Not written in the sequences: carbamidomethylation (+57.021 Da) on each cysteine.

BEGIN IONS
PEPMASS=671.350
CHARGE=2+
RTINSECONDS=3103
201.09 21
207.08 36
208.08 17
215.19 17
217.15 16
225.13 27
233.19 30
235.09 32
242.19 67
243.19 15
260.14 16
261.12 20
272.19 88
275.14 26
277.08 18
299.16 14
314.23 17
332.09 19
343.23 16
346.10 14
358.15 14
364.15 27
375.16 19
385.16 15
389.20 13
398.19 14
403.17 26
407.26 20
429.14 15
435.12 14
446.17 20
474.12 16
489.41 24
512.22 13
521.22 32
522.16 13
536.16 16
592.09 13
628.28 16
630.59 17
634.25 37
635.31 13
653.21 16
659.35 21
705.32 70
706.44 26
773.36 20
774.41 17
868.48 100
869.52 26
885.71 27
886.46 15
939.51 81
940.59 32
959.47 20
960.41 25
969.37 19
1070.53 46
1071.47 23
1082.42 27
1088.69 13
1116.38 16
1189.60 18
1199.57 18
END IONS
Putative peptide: AAEMAYALNFIK
Chance of being right: 99%
Modified residues: none; Elemental formula: C62H96N14O17S; Monoisotopic mass: 1340.6799 Da; Matched intensity: 53%; Bonds covered: 9 of 11; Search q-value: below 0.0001; Taxon: Bacillus subtilis; Precursor neutral mass: 1340.685 Da
Peak labels: {"y7": 868.48, "b3": 272.19, "y8": 939.51, "y6": 705.32, "y2-H2O": 242.19, "y9": 1070.53, "y5": 634.25, "y4": 521.22, "y8 M+1": 940.59, "b10": 1082.42, "y7 M+1": 869.52, "y6 M+1": 706.44, "b4": 403.17, "y9 M+1": 1071.47, "a5": 446.17, "y3": 407.26, "a4": 375.16, "y10": 1199.57, "y2": 260.14, "b5": 474.12, "b4-H2O": 385.16, "y3-H2O": 389.20, "y5 M+1": 635.31, "y4 M+1": 522.16}

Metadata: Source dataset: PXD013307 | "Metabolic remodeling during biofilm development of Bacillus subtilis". Species of origin: Bacillus subtilis subsp. subtilis NCIB 3610 = ATCC 6051 = DSM 10. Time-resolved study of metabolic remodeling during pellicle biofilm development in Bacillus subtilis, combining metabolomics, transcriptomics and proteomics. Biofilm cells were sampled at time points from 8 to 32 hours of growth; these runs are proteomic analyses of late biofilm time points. Sample conditions: strain: NCIB 3610; material: pellicle biofilm cells; time: 32 h. Digestion: trypsin. The data were collected using HCD fragmentation. The fragment scans are low resolution (about ±0.5 m/z).